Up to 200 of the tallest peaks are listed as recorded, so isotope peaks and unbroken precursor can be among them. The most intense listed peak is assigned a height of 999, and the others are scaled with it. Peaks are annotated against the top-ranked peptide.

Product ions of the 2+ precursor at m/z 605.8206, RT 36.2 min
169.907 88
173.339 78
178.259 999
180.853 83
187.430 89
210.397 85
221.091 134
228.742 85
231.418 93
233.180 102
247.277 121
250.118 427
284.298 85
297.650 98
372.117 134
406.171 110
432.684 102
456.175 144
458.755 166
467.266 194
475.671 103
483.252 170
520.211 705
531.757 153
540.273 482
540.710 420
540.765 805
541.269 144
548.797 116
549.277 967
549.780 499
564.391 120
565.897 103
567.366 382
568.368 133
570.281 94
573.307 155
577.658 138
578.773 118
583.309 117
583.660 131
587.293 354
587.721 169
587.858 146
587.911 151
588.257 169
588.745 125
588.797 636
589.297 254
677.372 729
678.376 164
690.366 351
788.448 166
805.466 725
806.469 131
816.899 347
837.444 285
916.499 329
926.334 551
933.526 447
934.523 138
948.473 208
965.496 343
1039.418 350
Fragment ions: 677.37: y5; 805.47: y6; 933.53: y7; 467.27: y7 2+; 548.80: y8 2+; 406.17: b3; 690.37: b5; 965.50: b7; 483.25: b7 2+; 540.27: b8 2+; 916.50: y7-NH3; 458.76: y7-NH3 2+; 948.47: b7-NH3; 531.76: b8-NH3 2+; 250.12: a2; 678.38: y5 iso1; 806.47: y6 iso1; 934.52: y7 iso1
Best candidate: NYQKRFQNL
Certainty: 99%
Mods: none; Monoisotopic mass: 1209.6255 Da; Intensity explained: 32%; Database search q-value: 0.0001; Neutral mass: 1209.627 Da; Residues the ladder does not order: F6-Q7

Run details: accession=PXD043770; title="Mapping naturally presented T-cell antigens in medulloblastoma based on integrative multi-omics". Sampled organism(s): Homo sapiens. No digest: the peptides were measured without adding a protease. Instrument used: Orbitrap Fusion Lumos. Fragmentation used: CID.